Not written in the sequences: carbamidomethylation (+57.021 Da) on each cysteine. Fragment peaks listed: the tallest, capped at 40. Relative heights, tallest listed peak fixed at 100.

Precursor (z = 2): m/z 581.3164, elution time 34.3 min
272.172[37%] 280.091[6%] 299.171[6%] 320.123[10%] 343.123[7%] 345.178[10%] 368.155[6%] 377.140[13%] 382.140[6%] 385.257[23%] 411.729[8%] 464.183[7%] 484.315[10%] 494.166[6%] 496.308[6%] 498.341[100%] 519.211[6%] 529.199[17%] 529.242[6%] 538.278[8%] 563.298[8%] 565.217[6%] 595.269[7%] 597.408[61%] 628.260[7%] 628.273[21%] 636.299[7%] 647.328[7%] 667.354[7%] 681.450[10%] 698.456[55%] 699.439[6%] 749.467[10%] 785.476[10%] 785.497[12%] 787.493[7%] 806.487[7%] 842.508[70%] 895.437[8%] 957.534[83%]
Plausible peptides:
  GFDGSTVLIPR (confidence 99%)
Modified residues: none
Formula: C52H84N14O16
Monoisotopic mass: 1160.6190 Da
Matched intensity: 69%
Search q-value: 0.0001
Protein match: Type IV secretory pathway, VirB10 channel protein (CCNA_02504, A0A0H3C993)
Species: Caulobacter vibrioides
Order taken from the database: G1-F2, P10-R11
Fragment annotation: 272.172 y(2); 320.123 b(3); 345.178 int. GSTV; 377.140 b(4); 385.257 y(3); 464.183 b(5); 498.341 y(4); 565.217 b(6); 597.408 y(5); 698.456 y(6); 785.497 y(7); 842.508 y(8); 957.534 y(9)

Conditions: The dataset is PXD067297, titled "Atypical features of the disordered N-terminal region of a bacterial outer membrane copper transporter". Organism(s): Caulobacter vibrioides NA1000. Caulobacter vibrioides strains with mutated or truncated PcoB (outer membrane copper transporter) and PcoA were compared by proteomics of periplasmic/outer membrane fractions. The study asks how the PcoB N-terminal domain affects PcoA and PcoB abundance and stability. Recorded for this sample: strain: NA1000; medium: PYE. The peptides result from digestion with trypsin. MS/MS acquired on timsTOF Pro.